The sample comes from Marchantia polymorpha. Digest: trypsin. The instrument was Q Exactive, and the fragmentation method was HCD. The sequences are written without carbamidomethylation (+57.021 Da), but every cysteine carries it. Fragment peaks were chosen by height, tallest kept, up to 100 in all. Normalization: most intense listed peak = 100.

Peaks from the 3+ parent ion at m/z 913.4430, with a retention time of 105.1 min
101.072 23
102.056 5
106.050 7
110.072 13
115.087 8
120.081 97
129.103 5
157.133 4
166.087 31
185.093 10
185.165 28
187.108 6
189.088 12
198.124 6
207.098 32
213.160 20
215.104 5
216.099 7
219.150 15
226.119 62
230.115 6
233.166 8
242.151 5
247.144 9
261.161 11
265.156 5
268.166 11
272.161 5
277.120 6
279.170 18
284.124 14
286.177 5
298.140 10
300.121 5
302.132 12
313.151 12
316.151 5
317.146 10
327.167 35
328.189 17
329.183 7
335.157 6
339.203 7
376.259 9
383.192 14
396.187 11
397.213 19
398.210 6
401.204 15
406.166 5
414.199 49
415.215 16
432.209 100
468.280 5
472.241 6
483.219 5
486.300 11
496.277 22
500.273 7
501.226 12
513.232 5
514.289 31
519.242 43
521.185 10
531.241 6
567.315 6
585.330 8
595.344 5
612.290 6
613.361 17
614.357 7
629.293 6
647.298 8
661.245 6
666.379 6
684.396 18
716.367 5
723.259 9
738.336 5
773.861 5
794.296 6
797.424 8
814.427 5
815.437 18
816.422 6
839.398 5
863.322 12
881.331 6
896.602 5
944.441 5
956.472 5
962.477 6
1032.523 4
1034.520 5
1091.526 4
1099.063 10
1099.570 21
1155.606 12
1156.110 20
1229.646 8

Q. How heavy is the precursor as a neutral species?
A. 2737.307 Da, obtained as 3 × (m/z − 1.00728).

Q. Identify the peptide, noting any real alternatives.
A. {"VLDSVVAMFEEDASAIVDSLQSPQTS": 0.99}

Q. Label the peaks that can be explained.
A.
- y4, 432.209
- F immonium, 120.081
- int PQ, 226.119
- y4-18, 414.199
- y5, 519.242
- int PQT, 327.167
- y2, 207.098
- b5, 514.289
- a2, 185.165
- Q immonium, 101.072
- b5-18, 496.277
- b2, 213.160
- b4-18, 397.213
- b8, 815.437
- b7, 684.396
- b6, 613.361
- b3, 328.189
- b4, 415.215
- int DSVV, 401.204
- y2-18, 189.088
- y5-18, 501.226
- int QSP, 313.151
- int SVV-18, 268.166
- int LDS-18, 298.140
- y3-18, 317.146
- int SP, 185.093
- b8-18, 797.424
- y6, 647.298
- int SLQ, 329.183
- y1, 106.050
- int QS, 216.099
- y6-18, 629.293
- y3, 335.157
- int QT, 230.115
- int PQ-28, 198.124
- int SV, 187.108
- b7-18, 666.379
- int FE, 277.120
- int SAI, 272.161
- int LQ, 242.151
- int LDS, 316.151
- y9-18, 944.441
- b6-18, 595.344
- int VD, 215.104
- int SVV, 286.177
- E immonium, 102.056